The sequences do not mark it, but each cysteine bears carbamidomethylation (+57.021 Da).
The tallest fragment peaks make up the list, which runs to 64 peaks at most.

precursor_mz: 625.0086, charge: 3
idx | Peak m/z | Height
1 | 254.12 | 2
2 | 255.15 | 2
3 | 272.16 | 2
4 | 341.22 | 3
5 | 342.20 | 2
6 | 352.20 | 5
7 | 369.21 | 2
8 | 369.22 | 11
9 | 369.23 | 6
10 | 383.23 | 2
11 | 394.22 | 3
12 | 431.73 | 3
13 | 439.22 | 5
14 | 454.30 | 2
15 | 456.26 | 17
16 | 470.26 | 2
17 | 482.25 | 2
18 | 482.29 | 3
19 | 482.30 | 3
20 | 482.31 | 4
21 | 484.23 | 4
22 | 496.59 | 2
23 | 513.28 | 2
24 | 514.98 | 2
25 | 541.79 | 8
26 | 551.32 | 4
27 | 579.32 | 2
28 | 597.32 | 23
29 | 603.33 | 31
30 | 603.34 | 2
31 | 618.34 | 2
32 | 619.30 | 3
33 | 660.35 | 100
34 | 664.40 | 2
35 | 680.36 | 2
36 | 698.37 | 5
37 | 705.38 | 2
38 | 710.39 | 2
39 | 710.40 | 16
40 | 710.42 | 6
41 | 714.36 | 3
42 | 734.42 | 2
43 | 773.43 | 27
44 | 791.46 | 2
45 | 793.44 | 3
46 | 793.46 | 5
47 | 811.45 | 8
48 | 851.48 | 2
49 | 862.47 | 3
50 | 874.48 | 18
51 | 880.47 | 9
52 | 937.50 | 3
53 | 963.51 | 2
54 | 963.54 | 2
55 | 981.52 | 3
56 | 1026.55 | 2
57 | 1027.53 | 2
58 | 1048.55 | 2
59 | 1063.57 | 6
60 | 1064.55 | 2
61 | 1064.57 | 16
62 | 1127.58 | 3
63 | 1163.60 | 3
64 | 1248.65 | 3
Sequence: PSAILDLTSTTLGFSPPR
Assignment confidence: 0.99
PTMs: none | Calculated monoisotopic mass: 1871.9993 Da | Precursor error: +2.5 ppm | Share of listed intensity explained: 67% | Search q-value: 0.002 | Stretches of unproven order: P1-I4, S9-T10, P16-R18
Peak assignments:
y3 369.22
y4 456.26
y5 603.33
y6 660.35
y7 773.43
y8 874.48
y11 1163.60
b4 369.21
b5 482.29
b6 597.32
b7 710.40
b8 811.45
y2-NH3 255.15
y3-NH3 352.20
y4-NH3 439.22
b8-H2O 793.44
b9-H2O 880.47
b10-H2O 981.52
a5 454.30

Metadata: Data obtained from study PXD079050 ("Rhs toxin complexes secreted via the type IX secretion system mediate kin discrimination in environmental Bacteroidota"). The sample material stems from Chryseobacterium nematophagum. Conditions of this sample: material: culture supernatant (secreted proteins); time: overnight culture; extract: TCA precipitation. Enzyme: trypsin. Spectra from timsTOF HT.